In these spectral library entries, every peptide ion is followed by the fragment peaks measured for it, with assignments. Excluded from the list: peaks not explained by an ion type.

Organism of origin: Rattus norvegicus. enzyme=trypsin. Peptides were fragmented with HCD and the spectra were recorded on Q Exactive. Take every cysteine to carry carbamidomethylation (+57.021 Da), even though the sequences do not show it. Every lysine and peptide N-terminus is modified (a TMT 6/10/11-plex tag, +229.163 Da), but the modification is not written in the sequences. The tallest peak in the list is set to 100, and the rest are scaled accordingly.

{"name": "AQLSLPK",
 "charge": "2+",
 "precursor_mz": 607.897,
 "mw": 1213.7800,
 "ms2": [[101.071,1,"imm. Q"],[230.170,100,"whole tag"],[273.212,14,"a1"],[301.207,26,"b1"],[359.247,1,"y1-NH3"],[376.275,35,"y1"],[401.271,5,"a2"],[429.265,31,"b2"],[473.328,92,"y2"],[514.355,9,"a3"],[542.349,15,"b3"],[586.414,10,"y3"],[598.892,10,"p-H2O++"],[601.386,2,"a4"],[611.371,7,"b4-H2O"],[629.381,40,"b4"],[673.443,18,"y4"],[714.470,10,"a5"],[724.455,9,"b5-H2O"],[742.464,24,"b5"],[786.528,7,"y5"],[811.520,11,"a6"],[839.520,8,"b6"],[897.559,1,"y6-NH3"],[914.587,5,"y6"]]}
Estimated confidence: very strong, 99%

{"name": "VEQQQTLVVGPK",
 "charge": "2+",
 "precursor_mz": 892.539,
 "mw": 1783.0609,
 "ms2": [[230.170,97,"whole tag"],[301.243,28,"a1"],[329.238,10,"b1"],[376.275,15,"y1"],[458.281,40,"b2"],[473.327,47,"y2"],[530.350,100,"y3"],[586.340,31,"b3"],[629.415,41,"y4"],[714.392,25,"b4"],[728.484,14,"y5"],[841.565,14,"y6"],[842.455,31,"b5"],[925.490,14,"b6-H2O"],[943.501,46,"b6"],[1028.587,17,"a7"],[1056.591,53,"b7"],[1155.655,34,"b8"],[1254.715,10,"b9"]]}
Estimated confidence: very strong, 99%

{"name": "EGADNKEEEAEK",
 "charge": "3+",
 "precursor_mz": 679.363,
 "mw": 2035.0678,
 "ms2": [[230.170,100,"whole tag"],[331.218,14,"a1"],[359.212,25,"b1"],[376.275,33,"y1"],[416.234,7,"b2"],[459.276,5,"a3"],[487.271,8,"b3"],[505.318,13,"y2"],[537.303,8,"b6++"],[576.355,26,"y3"],[601.824,17,"b7++"],[602.297,62,"b4"],[660.874,7,"y7++"],[666.345,17,"b8++"],[673.359,19,"p-H2O+++"],[687.389,3,"y4-H2O"],[705.397,19,"y4"],[709.383,7,"y8-NH3++"],[716.340,7,"b5"],[717.895,61,"y8++"],[730.867,22,"b9++"],[766.385,10,"b10++"],[775.407,6,"y9++"],[810.927,4,"y10++"],[816.428,4,"y5-H2O"],[830.906,18,"b11++"],[834.440,18,"y5"],[839.438,27,"y11++"],[945.473,3,"y6-H2O"],[963.482,12,"y6"]]}
Estimated confidence: very strong, 99%